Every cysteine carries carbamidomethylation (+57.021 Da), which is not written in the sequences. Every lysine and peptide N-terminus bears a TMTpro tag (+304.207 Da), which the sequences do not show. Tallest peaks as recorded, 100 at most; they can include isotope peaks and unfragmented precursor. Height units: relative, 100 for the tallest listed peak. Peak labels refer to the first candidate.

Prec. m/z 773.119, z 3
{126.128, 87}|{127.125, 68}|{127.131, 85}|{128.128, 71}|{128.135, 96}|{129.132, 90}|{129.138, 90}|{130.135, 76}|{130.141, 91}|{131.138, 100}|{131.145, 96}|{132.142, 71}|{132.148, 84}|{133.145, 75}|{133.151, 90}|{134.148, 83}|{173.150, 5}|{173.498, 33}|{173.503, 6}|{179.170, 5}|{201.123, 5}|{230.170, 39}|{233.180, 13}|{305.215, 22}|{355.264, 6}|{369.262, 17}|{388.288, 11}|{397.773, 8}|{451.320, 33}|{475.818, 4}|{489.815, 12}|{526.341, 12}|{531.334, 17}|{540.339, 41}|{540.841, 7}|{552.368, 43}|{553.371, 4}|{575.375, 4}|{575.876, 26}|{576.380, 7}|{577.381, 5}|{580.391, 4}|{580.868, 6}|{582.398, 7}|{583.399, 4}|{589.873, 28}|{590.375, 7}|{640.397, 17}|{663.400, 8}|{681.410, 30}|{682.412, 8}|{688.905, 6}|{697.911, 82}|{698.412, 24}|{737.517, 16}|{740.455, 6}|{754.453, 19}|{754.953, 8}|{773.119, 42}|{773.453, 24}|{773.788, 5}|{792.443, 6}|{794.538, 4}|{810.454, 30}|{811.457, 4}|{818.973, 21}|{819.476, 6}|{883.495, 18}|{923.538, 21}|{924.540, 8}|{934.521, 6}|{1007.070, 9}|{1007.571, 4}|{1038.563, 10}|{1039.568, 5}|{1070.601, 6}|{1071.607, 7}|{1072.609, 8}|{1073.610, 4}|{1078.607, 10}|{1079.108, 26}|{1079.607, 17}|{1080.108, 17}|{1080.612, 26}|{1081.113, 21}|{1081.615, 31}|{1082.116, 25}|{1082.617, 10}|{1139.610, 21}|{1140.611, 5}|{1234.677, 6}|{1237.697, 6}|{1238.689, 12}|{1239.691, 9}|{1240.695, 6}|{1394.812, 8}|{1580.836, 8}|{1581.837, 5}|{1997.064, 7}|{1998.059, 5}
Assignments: {"451.32": "y1", "552.37": "y2", "681.41": "y3", "810.45": "y4", "923.54": "y5", "1038.56": "y6", "1139.61": "y7", "1238.69": "y8", "1580.84": "y12", "737.52": "b1", "369.26": "b1^2", "794.54": "b2", "397.77": "b2^2", "489.82": "b4^2", "540.34": "b5^2", "589.87": "b6^2", "640.40": "b7^2", "1394.81": "b8", "697.91": "b8^2", "754.45": "b9^2", "818.97": "b10^2", "883.50": "b11^2", "663.40": "y3-H2O", "792.44": "y4-H2O", "531.33": "b5-H2O^2", "580.87": "b6-H2O^2", "688.91": "b8-H2O^2", "773.12": "p^3", "201.12": "int TV", "305.22": "whole tag", "126.13": "tag reporter", "127.13": "tag reporter", "127.13": "tag reporter", "128.13": "tag reporter", "128.14": "tag reporter", "129.13": "tag reporter", "129.14": "tag reporter", "130.14": "tag reporter", "130.14": "tag reporter", "131.14": "tag reporter", "131.15": "tag reporter", "132.14": "tag reporter", "132.15": "tag reporter", "133.15": "tag reporter", "133.15": "tag reporter", "134.15": "tag reporter", "540.84": "b5^2 iso1", "553.37": "y2 iso1", "590.38": "b6^2 iso1", "682.41": "y3 iso1", "698.41": "b8^2 iso1", "754.95": "b9^2 iso1", "773.45": "p^3 iso1", "773.79": "p^3 iso2", "811.46": "y4 iso1", "819.48": "b10^2 iso1", "924.54": "y5 iso1", "1039.57": "y6 iso1", "1140.61": "y7 iso1", "1239.69": "y8 iso1", "1240.70": "y8 iso2", "1581.84": "y12 iso1"}
ID: KGPSTVTDLEETK
Match probability: 99%
PTMs: only the fixed ones; Calculated mass: 2316.3358 Da; Share of listed intensity explained: 82%; Cleavages seen: 11 of 12; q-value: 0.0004

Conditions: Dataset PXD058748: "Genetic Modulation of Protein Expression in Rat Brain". In terms of species, the sample is from Rattus norvegicus. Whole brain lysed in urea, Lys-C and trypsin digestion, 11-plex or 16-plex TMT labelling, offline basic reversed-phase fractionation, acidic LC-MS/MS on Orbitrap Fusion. Sample details: material: whole brain. Protein cleavage by trypsin. Mass spectrometer Orbitrap Fusion, fragmentation HCD.